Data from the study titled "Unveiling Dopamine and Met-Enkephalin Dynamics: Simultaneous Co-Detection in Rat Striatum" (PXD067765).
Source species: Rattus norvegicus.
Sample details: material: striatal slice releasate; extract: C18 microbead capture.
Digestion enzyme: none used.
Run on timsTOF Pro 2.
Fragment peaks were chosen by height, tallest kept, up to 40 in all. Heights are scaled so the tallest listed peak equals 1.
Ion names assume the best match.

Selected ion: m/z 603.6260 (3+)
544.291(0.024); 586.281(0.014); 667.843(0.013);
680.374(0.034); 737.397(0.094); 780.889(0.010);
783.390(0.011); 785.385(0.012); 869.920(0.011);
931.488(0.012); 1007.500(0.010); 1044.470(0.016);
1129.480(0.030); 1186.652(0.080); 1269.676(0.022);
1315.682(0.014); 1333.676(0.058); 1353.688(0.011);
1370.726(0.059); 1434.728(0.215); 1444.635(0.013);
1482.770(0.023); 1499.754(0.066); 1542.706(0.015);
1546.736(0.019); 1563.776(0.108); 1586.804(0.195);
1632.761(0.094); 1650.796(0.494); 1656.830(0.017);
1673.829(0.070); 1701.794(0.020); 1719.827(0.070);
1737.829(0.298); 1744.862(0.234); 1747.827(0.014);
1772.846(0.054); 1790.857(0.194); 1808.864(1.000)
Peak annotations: 1808.86 p, 1650.80 y15, 1737.83 y16, 1434.73 y13, 1586.80 y15-CH4SO, 1563.78 y14, 737.40 y7, 1632.76 y15-H2O, 1186.65 y11, 1719.83 y16-H2O, 1673.83 y16-CH4SO, 1499.75 y14-CH4SO, 1370.73 y13-CH4SO, 1333.68 y12, 680.37 y6, 1129.48 b11, 544.29 y10++, 1269.68 y12-CH4SO, 1546.74 y14-NH3, 1315.68 y12-H2O, 931.49 y9
Likeliest peptide: ASSETM[Oxidation]VRGHGPTRHLG
Probability: 99%
Close rivals: nothing close
PTMs: oxidation on M6; Theoretical neutral mass: 1807.8748 Da; Explained intensity: 82%; Cleavages seen: 10 of 16; Source protein: Glial fibrillary acidic protein (Gfap, P47819); Position in protein: 14-30; Protein's organism: Rattus norvegicus; Measured neutral mass: 1807.856 Da; Stretches of unproven order: G9-H10, P12-G17